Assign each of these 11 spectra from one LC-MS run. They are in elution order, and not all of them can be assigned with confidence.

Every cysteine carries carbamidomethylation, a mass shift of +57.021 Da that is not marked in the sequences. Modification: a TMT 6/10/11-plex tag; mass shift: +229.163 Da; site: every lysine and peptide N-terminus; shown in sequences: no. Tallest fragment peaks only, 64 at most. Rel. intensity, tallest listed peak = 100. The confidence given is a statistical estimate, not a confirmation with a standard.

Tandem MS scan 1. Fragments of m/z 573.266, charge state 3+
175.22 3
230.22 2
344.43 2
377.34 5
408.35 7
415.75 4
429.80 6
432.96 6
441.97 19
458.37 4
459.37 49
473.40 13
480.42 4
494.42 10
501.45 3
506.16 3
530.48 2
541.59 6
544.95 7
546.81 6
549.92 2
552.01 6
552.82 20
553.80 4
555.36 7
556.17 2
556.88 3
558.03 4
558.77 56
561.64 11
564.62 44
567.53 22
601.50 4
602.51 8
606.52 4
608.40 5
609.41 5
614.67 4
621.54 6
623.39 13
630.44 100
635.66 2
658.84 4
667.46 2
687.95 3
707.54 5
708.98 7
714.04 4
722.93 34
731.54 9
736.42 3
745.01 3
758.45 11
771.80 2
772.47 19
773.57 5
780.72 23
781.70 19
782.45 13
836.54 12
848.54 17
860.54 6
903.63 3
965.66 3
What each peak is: 175.22: y_1, 473.40: y_4, 602.51: y_5, 731.54: y_6, 441.97: y_7(2+), 556.88: y_9(2+), 630.44: y_10(2+), 687.95: y_11(2+), 344.43: b_1, 459.37: b_2, 606.52: b_3, 707.54: b_4, 836.54: b_5, 494.42: b_6(2+), 558.77: b_7(2+), 623.39: b_8(2+), 722.93: b_10(2+), 772.47: b_11(2+), 567.53: prec-H2O(3+)
Plausible peptides:
1) NDFTEEEEAQVR, carrying a sodium ion in place of a proton (+21.982 Da) at an undetermined site (good)
Protein match: S-phase kinase-associated protein 1 (Skp1, Q9WTX5) | Species: Mus musculus

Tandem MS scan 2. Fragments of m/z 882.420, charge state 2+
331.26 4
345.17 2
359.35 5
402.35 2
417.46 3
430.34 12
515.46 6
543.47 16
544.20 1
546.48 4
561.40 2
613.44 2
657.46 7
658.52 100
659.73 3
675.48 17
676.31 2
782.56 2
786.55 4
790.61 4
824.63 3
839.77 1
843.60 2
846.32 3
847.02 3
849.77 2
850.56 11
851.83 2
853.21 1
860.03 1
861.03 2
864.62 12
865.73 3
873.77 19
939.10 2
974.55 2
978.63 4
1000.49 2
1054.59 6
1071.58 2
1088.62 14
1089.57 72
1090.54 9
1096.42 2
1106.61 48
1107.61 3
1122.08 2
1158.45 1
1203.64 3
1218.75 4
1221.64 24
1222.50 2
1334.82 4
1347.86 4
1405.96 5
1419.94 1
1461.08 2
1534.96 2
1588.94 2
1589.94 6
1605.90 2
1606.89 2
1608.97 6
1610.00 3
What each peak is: 417.46: y_3, 546.48: y_4, 675.48: y_5, 790.61: y_6, 978.63: y_8, 1106.61: y_9, 1221.64: y_10, 1334.82: y_11, 1405.96: y_12, 359.35: b_1, 430.34: b_2, 543.47: b_3, 658.52: b_4, 786.55: b_5, 843.60: b_6, 974.55: b_7, 1089.57: b_8, 1218.75: b_9, 1347.86: b_10, 1589.94: b_12, 657.46: y_5-H2O, 1088.62: y_9-H2O, 1203.64: y_10-H2O, 331.26: a_1, 402.35: a_2, 515.46: a_3, 873.77: prec-H2O(2+), 676.31: y_5 13C, 1090.54: b_8 13C, 1107.61: y_9 13C, 1222.50: y_10 13C
Plausible peptides:
1) EAIN(+0.98)QGMDEELER (good)
Theoretical neutral mass: 1762.8246 Da | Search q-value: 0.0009 | Protein match: Pyruvate dehydrogenase E1 component subunit beta, mitochondrial (Pdhb, Q9D051) | Species: Mus musculus

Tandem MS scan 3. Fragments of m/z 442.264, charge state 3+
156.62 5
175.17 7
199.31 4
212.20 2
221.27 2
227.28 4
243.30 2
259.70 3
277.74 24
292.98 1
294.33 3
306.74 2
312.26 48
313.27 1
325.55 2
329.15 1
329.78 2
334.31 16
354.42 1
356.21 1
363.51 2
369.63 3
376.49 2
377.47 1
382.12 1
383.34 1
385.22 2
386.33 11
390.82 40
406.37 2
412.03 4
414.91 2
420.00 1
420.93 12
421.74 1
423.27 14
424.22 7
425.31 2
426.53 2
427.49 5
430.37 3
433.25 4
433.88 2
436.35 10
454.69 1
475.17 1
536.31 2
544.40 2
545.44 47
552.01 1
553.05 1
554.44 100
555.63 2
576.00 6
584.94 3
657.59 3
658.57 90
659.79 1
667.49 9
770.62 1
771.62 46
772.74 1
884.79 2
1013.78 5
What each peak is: 175.17: y_1, 312.26: y_2, 221.27: y_3(2+), 554.44: y_4, 277.74: y_4(2+), 667.49: y_5, 334.31: y_5(2+), 390.82: y_6(2+), 430.37: b_2, 545.44: b_3, 658.57: b_4, 329.78: b_4(2+), 771.62: b_5, 386.33: b_5(2+), 884.79: b_6, 1013.78: b_7, 576.00: b_8(2+), 294.33: y_2-H2O, 423.27: y_3-H2O, 433.88: b_6-H2O(2+), 436.35: prec-H2O(3+), 555.63: y_4 13C, 772.74: b_5 13C
Plausible peptides:
1) SLDLLLEHR (firm)
Theoretical neutral mass: 1323.7713 Da | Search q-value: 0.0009 | Protein match: ADP-ribose glycohydrolase MACROD1 (Macrod1, Q922B1) | Species: Mus musculus

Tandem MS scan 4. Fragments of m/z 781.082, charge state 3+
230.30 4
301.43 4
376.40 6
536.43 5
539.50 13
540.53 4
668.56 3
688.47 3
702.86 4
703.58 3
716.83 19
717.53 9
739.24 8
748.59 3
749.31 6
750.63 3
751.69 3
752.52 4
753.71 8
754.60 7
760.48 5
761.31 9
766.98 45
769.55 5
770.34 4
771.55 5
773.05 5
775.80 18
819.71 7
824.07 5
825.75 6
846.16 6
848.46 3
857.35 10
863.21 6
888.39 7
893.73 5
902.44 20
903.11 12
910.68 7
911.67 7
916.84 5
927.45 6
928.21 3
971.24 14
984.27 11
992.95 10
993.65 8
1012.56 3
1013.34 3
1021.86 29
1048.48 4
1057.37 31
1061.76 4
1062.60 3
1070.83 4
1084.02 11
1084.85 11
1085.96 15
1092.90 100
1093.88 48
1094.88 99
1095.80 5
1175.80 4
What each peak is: 376.40: y_1, 539.50: y_2, 668.56: y_3, 910.68: y_5, 1061.76: y_6, 301.43: b_1, 753.71: b_5, 716.83: b_11(2+), 902.44: b_14(2+), 540.53: y_2 13C, 1062.60: y_6 13C
Plausible peptides:
1) ATSYTITSLIENQEYK and a sodium ion in place of a proton (+21.982 Da), position not fixed by the fragments (tentative)

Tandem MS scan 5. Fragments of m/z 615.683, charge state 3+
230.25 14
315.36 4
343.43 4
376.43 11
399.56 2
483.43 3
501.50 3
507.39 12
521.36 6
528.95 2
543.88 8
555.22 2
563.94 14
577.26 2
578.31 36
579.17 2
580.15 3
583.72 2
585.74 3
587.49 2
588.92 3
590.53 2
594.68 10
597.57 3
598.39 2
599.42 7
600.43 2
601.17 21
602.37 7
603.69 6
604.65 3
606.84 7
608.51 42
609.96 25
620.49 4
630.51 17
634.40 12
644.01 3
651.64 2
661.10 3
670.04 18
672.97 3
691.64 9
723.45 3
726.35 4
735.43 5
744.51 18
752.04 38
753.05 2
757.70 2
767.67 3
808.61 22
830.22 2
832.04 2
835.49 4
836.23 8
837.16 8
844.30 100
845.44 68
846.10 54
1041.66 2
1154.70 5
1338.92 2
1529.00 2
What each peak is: no assignments
Plausible peptides: unknown

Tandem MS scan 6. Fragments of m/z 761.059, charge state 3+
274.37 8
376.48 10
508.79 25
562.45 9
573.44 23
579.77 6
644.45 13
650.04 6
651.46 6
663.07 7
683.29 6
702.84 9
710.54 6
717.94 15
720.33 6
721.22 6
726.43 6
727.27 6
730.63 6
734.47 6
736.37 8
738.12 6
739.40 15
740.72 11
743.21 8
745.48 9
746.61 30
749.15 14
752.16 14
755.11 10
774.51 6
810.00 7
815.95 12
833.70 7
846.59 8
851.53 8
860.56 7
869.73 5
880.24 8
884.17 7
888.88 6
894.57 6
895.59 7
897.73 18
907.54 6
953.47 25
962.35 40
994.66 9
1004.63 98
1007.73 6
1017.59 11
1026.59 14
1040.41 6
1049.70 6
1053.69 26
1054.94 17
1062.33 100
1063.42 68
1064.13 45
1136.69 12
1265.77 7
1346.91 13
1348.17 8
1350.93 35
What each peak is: no assignments
Plausible peptides: none found

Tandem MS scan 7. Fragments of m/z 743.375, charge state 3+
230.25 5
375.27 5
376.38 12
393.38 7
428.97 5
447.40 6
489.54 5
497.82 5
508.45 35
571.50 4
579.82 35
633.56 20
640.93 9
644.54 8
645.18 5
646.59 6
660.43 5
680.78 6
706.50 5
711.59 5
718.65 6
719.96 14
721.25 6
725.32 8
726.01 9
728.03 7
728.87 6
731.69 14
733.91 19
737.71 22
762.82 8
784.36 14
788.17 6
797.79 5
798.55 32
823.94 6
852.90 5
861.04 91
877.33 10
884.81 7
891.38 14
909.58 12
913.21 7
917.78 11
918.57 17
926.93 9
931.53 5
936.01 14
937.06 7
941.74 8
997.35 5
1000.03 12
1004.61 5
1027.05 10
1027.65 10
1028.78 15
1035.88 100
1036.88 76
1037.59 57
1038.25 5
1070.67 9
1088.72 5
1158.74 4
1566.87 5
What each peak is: 376.38: y_1, 447.40: y_2, 633.56: y_3, 784.36: y_4, 931.53: y_5, 1158.74: y_7, 579.82: y_7(2+), 644.54: y_8(2+), 726.01: y_9(2+), 861.04: y_12(2+), 918.57: y_13(2+), 393.38: b_1, 508.45: b_2, 941.74: b_6, 1070.67: b_7, 798.55: b_11(2+), 891.38: b_12(2+), 926.93: b_13(2+), 1027.65: y_6-NH3, 909.58: y_13-H2O(2+), 737.71: prec-H2O(3+)
Plausible peptides:
1) YDGNVYENLFEWAK plus a sodium ion in place of a proton (+21.982 Da), site not determined (good)

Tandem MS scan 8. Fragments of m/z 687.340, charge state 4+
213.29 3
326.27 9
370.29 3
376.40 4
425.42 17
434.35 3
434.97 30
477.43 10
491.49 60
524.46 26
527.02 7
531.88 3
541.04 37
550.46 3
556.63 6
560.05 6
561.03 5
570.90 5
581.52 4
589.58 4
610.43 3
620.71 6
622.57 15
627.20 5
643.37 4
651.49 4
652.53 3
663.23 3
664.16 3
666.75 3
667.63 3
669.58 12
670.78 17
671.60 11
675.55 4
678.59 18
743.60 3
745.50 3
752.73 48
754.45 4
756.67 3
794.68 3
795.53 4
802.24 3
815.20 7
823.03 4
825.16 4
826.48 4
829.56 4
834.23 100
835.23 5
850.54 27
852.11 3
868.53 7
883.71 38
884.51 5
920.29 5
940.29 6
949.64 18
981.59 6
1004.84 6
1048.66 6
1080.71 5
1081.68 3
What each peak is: no assignments
Plausible peptides: unassigned

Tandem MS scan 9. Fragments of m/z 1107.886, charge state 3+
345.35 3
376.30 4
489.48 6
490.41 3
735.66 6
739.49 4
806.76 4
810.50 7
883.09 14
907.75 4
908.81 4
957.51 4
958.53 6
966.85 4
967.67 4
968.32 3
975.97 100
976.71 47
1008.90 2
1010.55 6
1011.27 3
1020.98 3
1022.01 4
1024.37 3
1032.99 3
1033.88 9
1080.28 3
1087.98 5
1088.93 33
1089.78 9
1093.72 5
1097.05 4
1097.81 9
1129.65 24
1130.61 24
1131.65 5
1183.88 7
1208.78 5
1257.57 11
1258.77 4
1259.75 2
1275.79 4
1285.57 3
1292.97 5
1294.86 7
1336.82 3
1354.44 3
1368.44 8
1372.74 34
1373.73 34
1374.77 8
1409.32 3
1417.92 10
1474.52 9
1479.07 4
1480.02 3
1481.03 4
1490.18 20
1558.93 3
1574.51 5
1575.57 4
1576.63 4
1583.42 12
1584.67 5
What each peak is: 376.30: y_1, 735.66: y_4, 806.76: y_5, 907.75: y_6, 1479.07: y_11, 975.97: y_15(2+), 345.35: b_1, 739.49: b_5, 810.50: b_6, 957.51: b_7, 1129.65: b_9, 1257.57: b_10, 1372.74: b_11, 1373.73: b_11 13C, 1480.02: y_11 13C
Plausible peptides:
1) DGSYSAFGDQN(+0.98)GEREGNTWLTAFVLK (fair)
2) DGSYSAFGDQNGEREGN(+0.98)TWLTAFVLK (speculative)
Same sequence; the site is what is uncertain.

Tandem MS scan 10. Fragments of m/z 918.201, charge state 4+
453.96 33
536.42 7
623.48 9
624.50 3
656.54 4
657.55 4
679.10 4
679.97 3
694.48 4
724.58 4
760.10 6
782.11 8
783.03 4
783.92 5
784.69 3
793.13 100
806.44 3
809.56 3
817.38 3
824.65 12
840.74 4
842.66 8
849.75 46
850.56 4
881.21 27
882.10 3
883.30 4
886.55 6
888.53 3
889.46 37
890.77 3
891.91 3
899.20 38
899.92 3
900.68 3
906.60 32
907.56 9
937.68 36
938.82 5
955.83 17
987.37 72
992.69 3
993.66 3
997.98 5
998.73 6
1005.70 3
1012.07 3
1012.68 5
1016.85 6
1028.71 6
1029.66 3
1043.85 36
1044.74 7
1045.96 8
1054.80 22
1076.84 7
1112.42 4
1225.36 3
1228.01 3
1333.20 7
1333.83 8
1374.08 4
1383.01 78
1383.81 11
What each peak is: 536.42: y_2, 623.48: y_3, 694.48: y_4, 809.56: y_5, 906.60: y_6, 453.96: y_6(2+), 1005.70: y_7, 793.13: y_12(2+), 849.75: y_13(2+), 899.20: y_14(2+), 955.83: y_15(2+), 1012.07: y_16(2+), 1076.84: y_17(2+), 1112.42: y_18(2+), 656.54: b_4, 842.66: b_5, 1028.71: b_7, 881.21: b_14(2+), 937.68: b_15(2+), 987.37: b_16(2+), 1043.85: b_17(2+), 1225.36: b_20(2+), 1333.20: b_22(2+), 1383.01: b_23(2+), 888.53: y_6-H2O, 824.65: b_5-H2O or b_13(2+), 624.50: y_3 13C, 907.56: y_6 13C, 1029.66: b_7 13C
Plausible peptides:
1) AQNLWGESTCAAELLVLPEDTDVPDASCK, carrying a sodium ion in place of a proton (+21.982 Da) at an undetermined site (good)
Protein match: Titin (Ttn, A2ASS6) | Species: Mus musculus

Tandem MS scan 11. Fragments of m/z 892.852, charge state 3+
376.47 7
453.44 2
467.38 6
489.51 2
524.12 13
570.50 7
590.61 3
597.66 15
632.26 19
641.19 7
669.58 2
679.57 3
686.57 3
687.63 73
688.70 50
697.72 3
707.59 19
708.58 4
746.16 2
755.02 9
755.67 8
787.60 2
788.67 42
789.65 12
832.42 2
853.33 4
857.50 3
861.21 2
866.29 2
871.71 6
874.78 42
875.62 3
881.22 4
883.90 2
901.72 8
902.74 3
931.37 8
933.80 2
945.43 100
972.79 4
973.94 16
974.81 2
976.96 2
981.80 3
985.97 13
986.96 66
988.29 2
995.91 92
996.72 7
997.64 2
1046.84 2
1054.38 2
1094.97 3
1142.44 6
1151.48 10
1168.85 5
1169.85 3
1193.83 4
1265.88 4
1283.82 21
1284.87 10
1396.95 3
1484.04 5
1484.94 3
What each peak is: 376.47: y_1, 489.51: y_2, 590.61: y_3, 687.63: y_4, 788.67: y_5, 901.72: y_6, 1168.85: y_9, 1283.82: y_10, 1396.95: y_11, 1484.04: y_12, 985.97: y_16(2+), 570.50: b_4, 707.59: b_5, 467.38: b_7(2+), 1046.84: b_8, 524.12: b_8(2+), 1193.83: b_9, 597.66: b_9(2+), 641.19: b_10(2+), 755.02: b_12(2+), 945.43: b_16(2+), 995.91: b_17(2+), 1151.48: b_20(2+), 669.58: y_4-H2O, 1265.88: y_10-H2O, 453.44: b_3-H2O, 632.26: b_10-H2O(2+), 986.96: b_17-H2O(2+), 679.57: a_5, 708.58: b_5 13C, 789.65: y_5 13C, 902.74: y_6 13C, 1169.85: y_9 13C, 1284.87: y_10 13C, 1484.94: y_12 13C
Plausible peptides:
1) GIAVHPELFSIDN(-17.03)GLLTPTLK (fair)

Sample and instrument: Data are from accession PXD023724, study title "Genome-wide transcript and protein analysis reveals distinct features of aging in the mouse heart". Organism(s): Mus musculus. Whole hearts lysed in SDS buffer, reduced/alkylated, methanol/chloroform precipitated, Lys-C/trypsin digested, TMT 10-plex labelled, basic reversed-phase fractionated into 24 fractions, LC-MS/MS on Orbitrap Fusion. The sample: strain: Diversity Outbred; material: heart; mixed in run: 10 mice of ages 6, 12 and 18 months, both sexes. The proteins were cleaved with trypsin. The fragmentation method was CID, and the measurements were made on Orbitrap Fusion. Fragment m/z values are accurate only to about 0.5.